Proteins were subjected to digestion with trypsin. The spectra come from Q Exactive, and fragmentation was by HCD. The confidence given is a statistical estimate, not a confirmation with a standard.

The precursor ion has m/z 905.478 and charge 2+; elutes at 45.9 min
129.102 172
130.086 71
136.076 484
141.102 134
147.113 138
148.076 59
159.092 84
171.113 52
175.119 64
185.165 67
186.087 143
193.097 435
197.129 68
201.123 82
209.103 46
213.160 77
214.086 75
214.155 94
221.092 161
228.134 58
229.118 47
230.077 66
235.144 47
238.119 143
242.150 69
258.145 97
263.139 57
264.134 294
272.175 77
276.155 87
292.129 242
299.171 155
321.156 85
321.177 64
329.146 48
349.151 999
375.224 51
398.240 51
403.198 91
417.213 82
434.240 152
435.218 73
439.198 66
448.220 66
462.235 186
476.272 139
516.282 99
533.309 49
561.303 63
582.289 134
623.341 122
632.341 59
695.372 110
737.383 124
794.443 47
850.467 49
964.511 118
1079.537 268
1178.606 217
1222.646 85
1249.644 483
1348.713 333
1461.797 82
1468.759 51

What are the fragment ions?
  147.113 y1
  276.155 y2
  375.224 y3
  476.272 y4
  623.341 y5
  737.383 y6
  850.467 y7
  964.511 y8
  1079.537 y9
  1178.606 y10
  1249.644 y11
  1348.713 y12
  1461.797 y13
  221.092 b2
  349.151 b3
  462.235 b4
  561.303 b5
  632.341 b6
  129.102 y1-H2O
  130.086 y1-NH3
  258.145 y2-H2O
  193.097 a2
  321.156 a3
  434.240 a4
  533.309 a5
  171.113 internal VA
  185.165 internal IV-CO
  186.087 internal GQ
  201.123 internal TV
  213.160 internal IV
  214.155 internal QI-CO
  228.134 internal NL
  229.118 internal VE
  230.077 internal DN
  242.150 internal QI
  299.171 internal GQI
  329.146 internal VDN
  398.240 internal GQIV
  136.076 imm Y

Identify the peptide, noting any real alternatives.
YGQIVAVDNLNFTVEK
Match confidence: confident
Competing matches: none in contention

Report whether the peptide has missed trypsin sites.
There are none.

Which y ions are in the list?
y1, y2, y3, y4, y5, y6, y7, y8, y9, y10, y11, y12 and y13.

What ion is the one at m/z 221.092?
m/z 221.092, ion b2, the first 2 residues (YG), charge 1+.

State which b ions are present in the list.
b2, b3, b4, b5 and b6.